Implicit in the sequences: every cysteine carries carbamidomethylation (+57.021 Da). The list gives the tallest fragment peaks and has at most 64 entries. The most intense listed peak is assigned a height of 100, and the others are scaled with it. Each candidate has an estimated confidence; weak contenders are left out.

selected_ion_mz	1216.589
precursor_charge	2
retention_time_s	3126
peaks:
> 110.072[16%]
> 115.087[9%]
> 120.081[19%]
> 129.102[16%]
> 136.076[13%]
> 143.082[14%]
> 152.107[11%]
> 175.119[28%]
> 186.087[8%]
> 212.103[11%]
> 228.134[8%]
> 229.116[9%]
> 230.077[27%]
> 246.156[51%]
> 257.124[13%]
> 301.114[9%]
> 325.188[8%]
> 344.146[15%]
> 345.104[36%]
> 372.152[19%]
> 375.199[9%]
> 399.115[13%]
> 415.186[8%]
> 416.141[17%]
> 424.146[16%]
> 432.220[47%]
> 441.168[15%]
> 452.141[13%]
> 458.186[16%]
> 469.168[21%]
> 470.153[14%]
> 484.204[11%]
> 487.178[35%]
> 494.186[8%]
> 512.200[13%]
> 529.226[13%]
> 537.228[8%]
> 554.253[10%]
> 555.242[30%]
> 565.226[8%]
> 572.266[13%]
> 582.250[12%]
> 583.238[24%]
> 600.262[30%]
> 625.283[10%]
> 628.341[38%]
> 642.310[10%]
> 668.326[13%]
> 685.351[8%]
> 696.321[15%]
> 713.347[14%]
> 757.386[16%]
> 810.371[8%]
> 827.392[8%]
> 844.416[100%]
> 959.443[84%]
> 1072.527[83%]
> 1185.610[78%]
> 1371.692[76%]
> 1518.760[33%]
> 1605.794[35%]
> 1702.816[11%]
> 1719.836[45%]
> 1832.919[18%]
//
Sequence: AANDDLLNSFWLLDSEK[Crotonyl]GEAR, probability 0.99
Mods: crotonylation on K17; Chemical formula: C107H162N28O37; Theoretical neutral mass: 2431.1656 Da; Cleavages seen: 19 of 20; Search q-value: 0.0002; Protein's organism: Escherichia coli; Residues the ladder does not order: none
Interpreted peaks: {"y1": 175.119, "y2": 246.156, "y3": 375.199, "y4": 432.220, "y5": 628.341, "y6": 757.386, "y7": 844.416, "y8": 959.443, "y9": 1072.527, "y10": 1185.610, "y11": 1371.692, "y12": 1518.760, "y13": 1605.794, "y14": 1719.836, "y15": 1832.919, "b2": 143.082, "b3": 257.124, "b4": 372.152, "b5": 487.178, "b6": 600.262, "b7": 713.347, "b8": 827.392, "y14-NH3": 1702.816, "b5-H2O": 469.168, "b5-NH3": 470.153, "b6-H2O": 582.250, "b6-NH3": 583.238, "b7-NH3": 696.321, "b8-NH3": 810.371, "a2": 115.087, "a6": 572.266, "a7": 685.351, "internal AN": 186.087, "internal LN": 228.134, "internal ND": 230.077, "internal AND": 301.114, "internal DDL": 344.146, "internal NDD": 345.104, "internal ANDD": 416.141, "internal NDDL": 458.186, "imm. F": 120.081}

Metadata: The specimen is from Escherichia coli. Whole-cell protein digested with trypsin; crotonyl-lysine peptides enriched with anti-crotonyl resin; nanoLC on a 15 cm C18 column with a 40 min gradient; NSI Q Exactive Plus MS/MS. Sample conditions: material: whole-cell protein; genotype: wild type; extract: crotonyl-lysine peptide enrichment. Proteolytic enzyme: trypsin. Frag. method: HCD.